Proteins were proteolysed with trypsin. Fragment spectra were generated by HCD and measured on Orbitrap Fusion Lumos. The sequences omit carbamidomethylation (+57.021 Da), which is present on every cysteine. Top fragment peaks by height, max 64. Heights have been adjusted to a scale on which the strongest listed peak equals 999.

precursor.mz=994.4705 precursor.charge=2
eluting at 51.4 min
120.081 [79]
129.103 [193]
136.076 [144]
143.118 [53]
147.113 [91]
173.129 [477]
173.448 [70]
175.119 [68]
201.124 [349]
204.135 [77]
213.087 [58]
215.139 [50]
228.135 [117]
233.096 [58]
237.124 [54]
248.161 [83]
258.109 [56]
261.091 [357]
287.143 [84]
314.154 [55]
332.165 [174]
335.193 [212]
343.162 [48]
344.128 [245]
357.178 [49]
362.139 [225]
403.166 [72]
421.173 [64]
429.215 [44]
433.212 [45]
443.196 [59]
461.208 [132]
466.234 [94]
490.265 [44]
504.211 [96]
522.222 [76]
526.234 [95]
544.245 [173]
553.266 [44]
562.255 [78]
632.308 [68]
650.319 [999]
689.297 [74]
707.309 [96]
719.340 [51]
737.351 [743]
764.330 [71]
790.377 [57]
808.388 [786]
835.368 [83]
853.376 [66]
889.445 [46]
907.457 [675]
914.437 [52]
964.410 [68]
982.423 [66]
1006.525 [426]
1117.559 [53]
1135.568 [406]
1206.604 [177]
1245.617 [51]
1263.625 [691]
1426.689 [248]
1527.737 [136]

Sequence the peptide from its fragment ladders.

Precursor m/z 994.4705, charge 2+, neutral mass 1986.926 Da.

Series: y; read from: C-terminus; start: water plus a proton (19.018):
y1 147.113: +128.095 = K
y2 248.161: +101.048 = T
y3 335.193: +87.032 = S
y4 466.234: +131.041 = M
y5 553.266: +87.032 = S
y6 650.319: +97.053 = P
y7 737.351: +87.032 = S
y8 808.388: +71.037 = A
y9 907.457: +99.069 = V
y10 1006.525: +99.068 = V
y11 1135.568: +129.043 = E
y12 1206.604: +71.036 = A
y13 1263.625: +57.021 = G
y14 1426.689: +163.064 = Y
y15 1527.737: +101.048 = T
What is left from the last y ion to MH+: 460.20 = a stretch of undetermined residues

Start at 1.007 (a proton) and follow the b series from the N-terminus:
b2 201.124: +200.117 = a gap that may be L/I + S, or T + V (this step gives no order)
b3 332.165: +131.041 = M
b4 461.208: +129.043 = E
b5 562.255: +101.047 = T
b ion 853.376: +291.121 = a gap that may be Q + Y (this step gives no order)
b ion 982.423: +129.047 = E

So far the sequence reads {200.117}METYGAEVVASPSMSTK, with masses in place of the unread parts.

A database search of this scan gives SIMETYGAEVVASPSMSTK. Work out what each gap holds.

200.117 = SI (calculated 200.116)
Total: 1986.928 Da calculated, 1986.926 Da from the precursor.

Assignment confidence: 0.99
Assignments:
129.103,y1-H2O
136.076,imm(Y)
147.113,y1
173.129,a2
201.124,b2
233.096,int ME-CO
248.161,y2
258.109,int GAE
261.091,int ME
314.154,b3-H2O
332.165,b3
335.193,y3
343.162,int ASPS
344.128,int MET-H2O
357.178,int GAEV
362.139,int MET
403.166,int SPSM
421.173,int YGAE
433.212,a4
443.196,b4-H2O
461.208,b4
466.234,y4
504.211,int PSMST
544.245,b5-H2O
553.266,y5
562.255,b5
650.319,y6
707.309,b6-H2O
719.340,y7-H2O
737.351,y7
764.330,b7-H2O
790.377,y8-H2O
808.388,y8
835.368,b8-H2O
853.376,b8
889.445,y9-H2O
907.457,y9
964.410,b9-H2O
982.423,b9
1006.525,y10
1117.559,y11-H2O
1135.568,y11
1206.604,y12
1245.617,y13-H2O
1263.625,y13
1426.689,y14
1527.737,y15